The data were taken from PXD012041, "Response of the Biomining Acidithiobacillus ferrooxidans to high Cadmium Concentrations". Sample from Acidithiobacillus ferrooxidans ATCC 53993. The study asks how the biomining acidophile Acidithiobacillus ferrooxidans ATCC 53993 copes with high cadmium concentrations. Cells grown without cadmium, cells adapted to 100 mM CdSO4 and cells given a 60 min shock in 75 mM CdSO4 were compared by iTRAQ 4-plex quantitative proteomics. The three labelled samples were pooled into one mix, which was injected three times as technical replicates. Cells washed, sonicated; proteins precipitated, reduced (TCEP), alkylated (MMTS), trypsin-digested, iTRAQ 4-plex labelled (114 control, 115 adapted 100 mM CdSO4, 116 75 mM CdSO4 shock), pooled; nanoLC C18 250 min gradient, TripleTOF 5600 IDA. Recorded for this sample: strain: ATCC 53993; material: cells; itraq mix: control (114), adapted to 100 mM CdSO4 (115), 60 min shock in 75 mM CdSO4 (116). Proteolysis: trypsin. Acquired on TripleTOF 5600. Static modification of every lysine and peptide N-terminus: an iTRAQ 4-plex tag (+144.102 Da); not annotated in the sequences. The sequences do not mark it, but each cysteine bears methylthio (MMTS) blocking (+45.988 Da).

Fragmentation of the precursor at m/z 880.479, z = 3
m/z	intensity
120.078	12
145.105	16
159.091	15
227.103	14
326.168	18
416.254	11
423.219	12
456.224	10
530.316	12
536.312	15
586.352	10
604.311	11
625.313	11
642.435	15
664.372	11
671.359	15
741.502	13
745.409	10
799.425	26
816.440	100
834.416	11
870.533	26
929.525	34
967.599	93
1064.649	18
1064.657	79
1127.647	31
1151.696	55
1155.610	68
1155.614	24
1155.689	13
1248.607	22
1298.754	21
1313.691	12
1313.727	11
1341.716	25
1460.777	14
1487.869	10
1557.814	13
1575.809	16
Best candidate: LASREDIPEWFSPPEVIQILR
Match confidence: 99%
PTMs: only the fixed ones; Elemental formula: C119[13C]3H191N30[15N]O34; Theoretical neutral mass: 2638.4241 Da; Share of listed intensity explained: 58%; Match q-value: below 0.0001; Protein's organism: Acidithiobacillus ferrooxidans; Residues whose order the peaks leave open: L1-D6, P8-E9, I17-R21
Fragment matches: 159.091 = immonium W, 227.103 = internal PE, 536.312 = internal PPEVI, 642.435 = y5, 664.372 = internal PPEVIQ, 671.359 = b10^2, 741.502 = y6, 799.425 = b6-NH3, 816.440 = b6, 870.533 = y7, 929.525 = b7, 967.599 = y8, 1064.649 = y9, 1151.696 = y10, 1155.614 = b9, 1298.754 = y11, 1341.716 = b10, 1557.814 = b12-H2O, 1575.809 = b12